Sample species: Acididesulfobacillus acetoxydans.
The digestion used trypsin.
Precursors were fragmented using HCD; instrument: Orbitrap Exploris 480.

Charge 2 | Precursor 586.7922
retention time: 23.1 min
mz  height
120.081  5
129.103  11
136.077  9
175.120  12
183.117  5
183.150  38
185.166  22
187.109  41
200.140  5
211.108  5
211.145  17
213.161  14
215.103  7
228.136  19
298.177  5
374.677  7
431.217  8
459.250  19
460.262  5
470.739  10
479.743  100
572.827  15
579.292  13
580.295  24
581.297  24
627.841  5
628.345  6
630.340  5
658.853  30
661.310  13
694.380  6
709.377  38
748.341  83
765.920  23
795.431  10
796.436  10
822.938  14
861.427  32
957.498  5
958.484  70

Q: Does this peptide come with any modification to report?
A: None to report.

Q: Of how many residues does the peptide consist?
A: The peptide has 10 residues.

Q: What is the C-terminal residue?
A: Residue: arginine (R).

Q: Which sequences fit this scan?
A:
* DVPLSSDHFR [99%]

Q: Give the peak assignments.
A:
175.120,y1
459.250,y3
661.310,y5
748.341,y6
374.677,y6^2+
861.427,y7
431.217,y7^2+
958.484,y8
479.743,y8^2+
215.103,b2
470.739,y8-18^2+
581.297,b6-18
187.109,a2
183.150,internal PL-28
211.145,internal PL
298.177,internal PLS
120.081,Imm-F